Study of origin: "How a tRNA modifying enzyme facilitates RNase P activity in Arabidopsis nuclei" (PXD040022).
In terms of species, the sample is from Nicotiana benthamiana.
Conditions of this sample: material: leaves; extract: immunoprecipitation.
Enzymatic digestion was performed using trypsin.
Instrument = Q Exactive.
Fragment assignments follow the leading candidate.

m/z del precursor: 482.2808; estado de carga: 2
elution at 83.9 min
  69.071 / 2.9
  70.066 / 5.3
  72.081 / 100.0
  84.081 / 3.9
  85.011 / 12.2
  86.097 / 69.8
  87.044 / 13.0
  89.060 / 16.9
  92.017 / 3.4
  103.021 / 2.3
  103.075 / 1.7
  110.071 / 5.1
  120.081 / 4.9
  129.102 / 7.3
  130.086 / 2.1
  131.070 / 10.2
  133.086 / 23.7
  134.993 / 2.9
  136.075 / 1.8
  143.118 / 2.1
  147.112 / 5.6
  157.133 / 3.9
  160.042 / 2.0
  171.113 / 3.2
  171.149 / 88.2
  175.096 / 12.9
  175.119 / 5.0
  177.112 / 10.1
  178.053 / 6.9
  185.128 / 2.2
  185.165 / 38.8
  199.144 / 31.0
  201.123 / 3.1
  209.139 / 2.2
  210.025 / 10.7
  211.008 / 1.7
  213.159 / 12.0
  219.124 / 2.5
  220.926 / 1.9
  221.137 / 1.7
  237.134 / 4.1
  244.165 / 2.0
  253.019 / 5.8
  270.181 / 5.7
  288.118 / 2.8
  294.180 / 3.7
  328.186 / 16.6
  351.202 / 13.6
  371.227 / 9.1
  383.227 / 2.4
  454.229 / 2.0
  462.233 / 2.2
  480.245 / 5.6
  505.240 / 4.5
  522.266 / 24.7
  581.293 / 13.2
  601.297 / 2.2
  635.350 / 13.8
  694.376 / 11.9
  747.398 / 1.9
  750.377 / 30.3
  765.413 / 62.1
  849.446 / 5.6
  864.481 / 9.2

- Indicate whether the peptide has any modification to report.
  None.

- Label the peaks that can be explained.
  147.112 -> y1 | 294.180 -> y2 | 351.202 -> y3 | 480.245 -> y4 | 581.293 -> y5 | 694.376 -> y6 | 765.413 -> y7 | 864.481 -> y8 | 199.144 -> b2 | 270.181 -> b3 | 129.102 -> y1-H2O | 130.086 -> y1-NH3 | 462.233 -> y4-H2O | 747.398 -> y7-H2O | 171.149 -> a2 | 143.118 -> VA-CO internal | 157.133 -> AL-CO internal | 171.113 -> VA internal | 185.128 -> AL internal | 288.118 -> TEG internal | 72.081 -> immonium V | 84.081 -> immonium K-NH3 | 86.097 -> immonium L/I | 120.081 -> immonium F

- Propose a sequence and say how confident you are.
  VVALTEGFK
P(correct): 0.99

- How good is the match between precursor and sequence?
  Theory gives m/z 482.2791; the error is then +3.5 ppm.